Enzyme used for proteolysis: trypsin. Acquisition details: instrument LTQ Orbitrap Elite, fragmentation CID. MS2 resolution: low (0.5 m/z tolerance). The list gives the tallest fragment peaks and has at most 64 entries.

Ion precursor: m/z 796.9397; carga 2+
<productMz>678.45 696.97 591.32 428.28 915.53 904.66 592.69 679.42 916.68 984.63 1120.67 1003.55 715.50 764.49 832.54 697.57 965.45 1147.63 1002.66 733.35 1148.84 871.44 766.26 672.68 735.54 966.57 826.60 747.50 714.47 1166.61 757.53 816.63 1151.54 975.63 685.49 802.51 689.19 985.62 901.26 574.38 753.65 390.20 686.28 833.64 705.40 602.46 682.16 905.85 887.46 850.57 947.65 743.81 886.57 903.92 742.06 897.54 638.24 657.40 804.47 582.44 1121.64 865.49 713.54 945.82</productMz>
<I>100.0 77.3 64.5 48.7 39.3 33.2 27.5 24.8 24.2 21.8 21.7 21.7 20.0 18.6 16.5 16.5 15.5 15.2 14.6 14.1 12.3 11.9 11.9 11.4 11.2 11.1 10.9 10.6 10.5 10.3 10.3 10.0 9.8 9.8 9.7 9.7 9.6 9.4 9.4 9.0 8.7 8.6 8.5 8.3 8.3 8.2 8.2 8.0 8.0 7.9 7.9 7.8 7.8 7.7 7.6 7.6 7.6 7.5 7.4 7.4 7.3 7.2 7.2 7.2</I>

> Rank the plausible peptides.
VTPYEVLLSYPVGR 0.99

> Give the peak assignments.
y4 428.28, y5-NH3 574.38, y5 591.32, y6 678.45, y6+i 679.42, b6 689.19, y12²⁺ 696.97, y13²⁺ 747.50, b7 802.51, y8-H2O 886.57, b8-H2O 897.54, y8 904.66, y8+i 905.85, b8 915.53, b8+i 916.68, b9-H2O 984.63, b9-H2O+i 985.62, b9 1002.66, y9 1003.55, b10-H2O 1147.63

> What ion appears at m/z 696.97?
m/z 696.97: y12²⁺, the last 12 residues (PYEVLLSYPVGR), charge 2+.